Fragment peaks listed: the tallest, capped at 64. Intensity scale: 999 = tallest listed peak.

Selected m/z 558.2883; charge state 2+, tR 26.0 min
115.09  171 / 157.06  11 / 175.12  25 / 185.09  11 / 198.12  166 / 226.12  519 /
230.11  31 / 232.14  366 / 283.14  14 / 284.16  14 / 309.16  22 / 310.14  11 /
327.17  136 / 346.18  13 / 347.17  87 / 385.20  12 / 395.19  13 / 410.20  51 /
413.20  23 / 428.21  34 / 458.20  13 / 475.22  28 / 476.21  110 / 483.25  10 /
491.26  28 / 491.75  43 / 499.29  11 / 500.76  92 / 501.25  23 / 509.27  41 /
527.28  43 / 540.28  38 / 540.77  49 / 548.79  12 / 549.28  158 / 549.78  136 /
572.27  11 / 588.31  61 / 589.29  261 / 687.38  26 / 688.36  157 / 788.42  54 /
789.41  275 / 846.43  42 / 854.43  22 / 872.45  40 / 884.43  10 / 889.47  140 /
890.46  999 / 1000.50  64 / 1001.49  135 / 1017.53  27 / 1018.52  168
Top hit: PQTTVIEN[Deamidated]GR
Confidence: high, 99%
Modifications: deamidation on N8
Chemical formula: C46H78N14O18
Calculated monoisotopic mass: 1114.5619 Da
Bond coverage: 9 of 9
From protein: Zona pellucida-like domain-containing protein 1 (ZPLD1, Q8TCW7)
Location: 259-268
Observed mass: 1114.562 Da
Order taken from the database: none
Peaks accounted for: 175.12 [y1]; 198.12 [a2]; 226.12 [b2]; 230.11 [int(QT)]; 232.14 [y2]; 309.16 [b3-H2O]; 310.14 [b3-NH3]; 327.17 [b3]; 347.17 [y3]; 410.20 [b4-H2O]; 428.21 [b4]; 458.20 [y4-H2O]; 476.21 [y4]; 499.29 [a5]; 500.76 [y9-H2O(2+)]; 501.25 [y9-NH3(2+)]; 509.27 [b5-H2O]; 527.28 [b5]; 549.28 [p-H2O(2+)]; 549.78 [p-NH3(2+)]; 572.27 [y5-NH3]; 589.29 [y5]; 688.36 [y6]; 789.41 [y7]; 872.45 [y8-H2O]; 890.46 [y8]; 1000.50 [y9-H2O]; 1001.49 [y9-NH3]; 1018.52 [y9]

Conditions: Sampled organism(s): Homo sapiens. Fragmentation: HCD.